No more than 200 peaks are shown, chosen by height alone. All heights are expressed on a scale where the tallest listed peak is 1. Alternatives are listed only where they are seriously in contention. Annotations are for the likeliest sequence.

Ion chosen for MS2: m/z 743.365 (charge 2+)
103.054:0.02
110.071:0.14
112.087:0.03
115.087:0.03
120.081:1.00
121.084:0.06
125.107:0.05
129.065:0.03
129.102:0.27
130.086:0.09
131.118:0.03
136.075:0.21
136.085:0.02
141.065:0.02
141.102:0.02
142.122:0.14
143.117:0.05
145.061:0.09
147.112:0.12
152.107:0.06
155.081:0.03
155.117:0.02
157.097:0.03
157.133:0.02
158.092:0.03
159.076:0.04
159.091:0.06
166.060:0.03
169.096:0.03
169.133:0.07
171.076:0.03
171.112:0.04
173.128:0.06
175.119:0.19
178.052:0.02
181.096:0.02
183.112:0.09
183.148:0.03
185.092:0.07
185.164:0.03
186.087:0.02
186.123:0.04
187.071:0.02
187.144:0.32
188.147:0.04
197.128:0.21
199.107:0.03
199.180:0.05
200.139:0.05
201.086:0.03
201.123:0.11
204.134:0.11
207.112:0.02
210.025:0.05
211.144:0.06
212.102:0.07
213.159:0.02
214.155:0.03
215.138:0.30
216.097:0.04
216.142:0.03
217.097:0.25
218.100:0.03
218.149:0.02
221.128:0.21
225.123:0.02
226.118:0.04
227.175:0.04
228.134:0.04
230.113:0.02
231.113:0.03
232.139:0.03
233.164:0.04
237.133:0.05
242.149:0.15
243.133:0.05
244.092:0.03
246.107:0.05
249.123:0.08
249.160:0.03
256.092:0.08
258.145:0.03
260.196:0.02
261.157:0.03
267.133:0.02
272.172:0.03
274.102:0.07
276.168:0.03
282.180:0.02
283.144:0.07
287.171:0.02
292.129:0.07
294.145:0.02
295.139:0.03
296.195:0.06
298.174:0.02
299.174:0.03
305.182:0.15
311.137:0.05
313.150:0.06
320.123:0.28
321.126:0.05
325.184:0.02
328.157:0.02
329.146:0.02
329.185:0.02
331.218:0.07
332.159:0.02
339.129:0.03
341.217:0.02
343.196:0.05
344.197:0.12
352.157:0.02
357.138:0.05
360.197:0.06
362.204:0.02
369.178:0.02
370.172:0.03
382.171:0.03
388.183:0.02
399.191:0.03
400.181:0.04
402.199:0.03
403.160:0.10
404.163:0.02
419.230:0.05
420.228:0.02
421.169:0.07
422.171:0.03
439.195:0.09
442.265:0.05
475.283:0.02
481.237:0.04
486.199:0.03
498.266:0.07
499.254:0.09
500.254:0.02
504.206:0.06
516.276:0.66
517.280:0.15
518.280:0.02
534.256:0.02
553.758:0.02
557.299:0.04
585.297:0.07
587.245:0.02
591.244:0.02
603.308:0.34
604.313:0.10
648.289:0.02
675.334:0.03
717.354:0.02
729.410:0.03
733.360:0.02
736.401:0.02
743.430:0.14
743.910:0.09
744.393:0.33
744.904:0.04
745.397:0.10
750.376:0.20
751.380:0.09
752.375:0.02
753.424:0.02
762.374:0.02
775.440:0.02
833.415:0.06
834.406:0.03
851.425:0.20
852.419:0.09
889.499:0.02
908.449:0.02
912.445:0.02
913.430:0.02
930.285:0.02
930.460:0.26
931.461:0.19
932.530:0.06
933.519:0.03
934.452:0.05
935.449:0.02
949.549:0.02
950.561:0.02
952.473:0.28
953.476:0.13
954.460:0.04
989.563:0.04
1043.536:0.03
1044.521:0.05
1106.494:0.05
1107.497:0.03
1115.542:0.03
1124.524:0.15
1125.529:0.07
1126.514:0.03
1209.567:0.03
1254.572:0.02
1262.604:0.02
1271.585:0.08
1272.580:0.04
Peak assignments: 120.081 = imm. F | 516.276 = y5+ | 603.308 = y6+ | 187.144 = a2+ | 215.138 = b2+ | 320.123 = internal-FD[+57.0215] | 952.473 = y9+ | 129.102 = y1-H2O+ | 197.128 = b2-H2O+ | 221.128 = internal-TF-CO | 851.425 = y8+ | 750.376 = y7+ | 1124.524 = y10+ | 305.182 = y3+ | 517.280 = y5+ isotope | 953.476 = y9+ isotope | 147.112 = y1+ | 344.197 = b3-H2O+ | 204.134 = y2+ | 403.160 = internal-TFD[+57.0215]-H2O | 604.313 = y6+ isotope | 130.086 = y1-NH3+ | 499.254 = y5-NH3+ | 751.380 = y7+ isotope | 249.123 = internal-TF | 256.092 = internal-D[+57.0215]T-H2O | 1271.585 = y11+ | 292.129 = internal-FD[+57.0215]-CO | 274.102 = internal-D[+57.0215]T | 421.169 = internal-TFD[+57.0215] | 498.266 = y5-H2O+ | 185.092 = internal-SP | 212.102 = internal-PN | 1125.529 = y10+ isotope | 585.297 = y6-H2O+ | 313.150 = internal-PNT | 121.084 = imm. F isotope | 833.415 = y8-H2O+ | 246.107 = internal-D[+57.0215]T-CO | 321.126 = internal-FD[+57.0215] isotope | 186.123 = y2-H2O+ | 216.097 = internal-NT | 159.076 = internal-TG | 400.181 = internal-SPNT | 188.147 = a2+ isotope | 1272.580 = y11+ isotope | 422.171 = internal-TFD[+57.0215] isotope | 231.113 = internal-TF-H2O | 157.097 = internal-SP-CO | 216.142 = b2+ isotope | 370.172 = internal-PNTG | 295.139 = internal-PNT-H2O | 402.199 = y4-NH3+ | 287.171 = y3-H2O+ | 518.280 = y5+ 2nd isotope | 404.163 = internal-TFD[+57.0215]-H2O isotope | 141.065 = internal-TG-H2O | 332.159 = internal-FSP | 362.204 = b3+ | 534.256 = b4+ | 500.254 = y5-NH3+ isotope | 1254.572 = y11-NH3+ | 553.758 = y10-H2O++
Matches:
1) LTFD[+57.0215]TTFSPNTGK (75%)
2) none of these (25%)
Precursor neutral mass: 1484.715 Da

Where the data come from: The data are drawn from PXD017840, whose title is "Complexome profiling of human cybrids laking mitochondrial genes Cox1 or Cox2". The specimen is from Homo sapiens. Conditions of this sample: run type: fraction series; strain: 143B osteosarcoma-derived cybrid; genotype: lacking mitochondrial MT-CO1 (Cox1); extract: blue-native gel slice, in-gel tryptic digest; fraction: 31. Digestion protease: trypsin. MS instrument: Q Exactive | fragmentation: HCD.